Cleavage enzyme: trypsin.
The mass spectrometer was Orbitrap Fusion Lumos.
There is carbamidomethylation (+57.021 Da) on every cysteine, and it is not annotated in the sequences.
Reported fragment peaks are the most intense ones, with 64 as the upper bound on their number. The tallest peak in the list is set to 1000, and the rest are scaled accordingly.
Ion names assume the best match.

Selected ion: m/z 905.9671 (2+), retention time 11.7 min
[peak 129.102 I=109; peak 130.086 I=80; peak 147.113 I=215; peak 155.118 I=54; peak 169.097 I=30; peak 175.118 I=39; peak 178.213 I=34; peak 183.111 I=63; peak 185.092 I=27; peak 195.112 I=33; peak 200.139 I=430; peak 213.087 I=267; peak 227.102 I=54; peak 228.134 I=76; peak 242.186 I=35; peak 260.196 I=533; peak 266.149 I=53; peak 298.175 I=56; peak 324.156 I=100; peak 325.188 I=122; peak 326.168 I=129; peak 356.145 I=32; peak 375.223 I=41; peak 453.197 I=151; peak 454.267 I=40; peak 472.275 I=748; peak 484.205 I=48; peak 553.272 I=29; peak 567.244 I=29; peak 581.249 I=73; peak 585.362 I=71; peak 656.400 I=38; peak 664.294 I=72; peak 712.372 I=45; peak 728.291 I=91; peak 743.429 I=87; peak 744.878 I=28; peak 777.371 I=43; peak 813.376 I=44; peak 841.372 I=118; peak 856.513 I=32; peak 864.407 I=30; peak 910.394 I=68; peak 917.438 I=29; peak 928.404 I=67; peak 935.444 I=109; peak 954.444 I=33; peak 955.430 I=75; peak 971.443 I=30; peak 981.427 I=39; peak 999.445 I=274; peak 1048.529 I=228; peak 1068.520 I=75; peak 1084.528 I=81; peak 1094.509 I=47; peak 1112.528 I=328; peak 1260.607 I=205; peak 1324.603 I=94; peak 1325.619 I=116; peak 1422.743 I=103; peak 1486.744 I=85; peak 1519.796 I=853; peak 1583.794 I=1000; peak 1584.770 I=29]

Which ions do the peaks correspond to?
y1-H2O+ = 129.102 | y1-NH3+ = 130.086 | y1+ = 147.113 | int(PD-CO) = 185.092 | int(PP) = 195.112 | a2+ = 200.139 | int(PD) = 213.087 | int(PE) = 227.102 | b2+ = 228.134 | y2-H2O+ = 242.186 | y2+ = 260.196 | int(PPE) = 324.156 | b3+ = 325.188 | int(LPD) = 326.168 | int(PEE) = 356.145 | y3+ = 375.223 | int(PPEE) = 453.197 | y4-H2O+ = 454.267 | y4+ = 472.275 | int(PEEQ) = 484.205 | y5+ = 585.362 | y6+ = 656.400 | int(PPEEQM[Oxidation]) = 728.291 | y7+ = 743.429 | y8+ = 856.513 | y13-CH4SO+ = 1422.743 | y13+ = 1486.744 | y14-CH4SO+ = 1519.796 | y14+ = 1583.794

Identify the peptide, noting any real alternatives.
NLPPEEQM[Oxidation]ISALPDIK 0.99

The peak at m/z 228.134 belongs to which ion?
What appears at m/z 228.134 is b2+, namely the first 2 residues (NL), charge 1+.